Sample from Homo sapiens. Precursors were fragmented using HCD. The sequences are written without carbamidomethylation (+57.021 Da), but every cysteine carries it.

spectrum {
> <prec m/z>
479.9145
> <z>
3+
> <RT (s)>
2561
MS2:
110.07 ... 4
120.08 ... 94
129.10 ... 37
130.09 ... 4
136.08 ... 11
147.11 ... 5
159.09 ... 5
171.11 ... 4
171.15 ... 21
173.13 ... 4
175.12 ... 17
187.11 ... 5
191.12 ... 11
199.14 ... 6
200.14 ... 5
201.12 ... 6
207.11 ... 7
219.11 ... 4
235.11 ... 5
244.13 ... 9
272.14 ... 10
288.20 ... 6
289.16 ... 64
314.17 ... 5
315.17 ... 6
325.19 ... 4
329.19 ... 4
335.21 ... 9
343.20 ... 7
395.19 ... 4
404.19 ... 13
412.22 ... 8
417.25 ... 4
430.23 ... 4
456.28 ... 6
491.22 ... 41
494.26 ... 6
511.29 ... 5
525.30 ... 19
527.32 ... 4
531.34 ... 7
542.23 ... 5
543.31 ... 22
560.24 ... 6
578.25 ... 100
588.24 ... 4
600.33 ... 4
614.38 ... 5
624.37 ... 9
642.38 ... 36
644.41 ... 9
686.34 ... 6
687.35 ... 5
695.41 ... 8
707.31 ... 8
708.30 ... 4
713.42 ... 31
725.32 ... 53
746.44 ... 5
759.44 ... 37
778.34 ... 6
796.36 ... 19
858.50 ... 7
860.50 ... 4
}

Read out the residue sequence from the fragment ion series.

Neutral precursor mass: 1436.722 Da, from m/z 479.9145 at charge 3+.

y series (read from the C-terminus; start 19.018, water plus a proton):
y1 175.12: +156.10 = R
y2 289.16: +114.04 = N
y3 404.19: +115.03 = D
y4 491.22: +87.03 = S
y5 578.25: +87.03 = S
y6 725.32: +147.07 = F
y7 796.36: +71.04 = A
Mass difference, last y ion to MH+: 641.37 = residues left unassigned

b series from the N-terminal end, starting value H+ (1.007):
b2 244.13: +243.12 = a gap that may be D + K, or R + S (this step gives no order)
b3 343.20: +99.07 = V
b4 456.28: +113.08 = L/I
b5 543.31: +87.03 = S
b6 642.38: +99.07 = V
b7 713.42: +71.04 = A

Partial sequence: (243.12 Da)VLSVAFSSDNR. Mass does not tell L from I, so L stands for either.

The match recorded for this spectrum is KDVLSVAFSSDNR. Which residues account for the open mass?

243.12 = KD (calculated 243.122)
Its calculated mass is 1436.726 Da, and the precursor gives 1436.722.

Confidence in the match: 99%
Matched peaks:
* 120.08 = immonium F
* 171.11 = internal VA
* 173.13 = internal LS-CO
* 175.12 = y1
* 187.11 = internal SV
* 191.12 = internal AF-CO
* 201.12 = internal LS
* 207.11 = internal FS-CO
* 219.11 = internal AF
* 235.11 = internal FS
* 244.13 = b2
* 272.14 = y2-NH3
* 289.16 = y2
* 325.19 = b3-H2O
* 343.20 = b3
* 404.19 = y3
* 456.28 = b4
* 491.22 = y4
* 525.30 = b5-H2O
* 543.31 = b5
* 560.24 = y5-H2O
* 578.25 = y5
* 624.37 = b6-H2O
* 642.38 = b6
* 695.41 = b7-H2O
* 707.31 = y6-H2O
* 708.30 = y6-NH3
* 713.42 = b7
* 725.32 = y6
* 778.34 = y7-H2O
* 796.36 = y7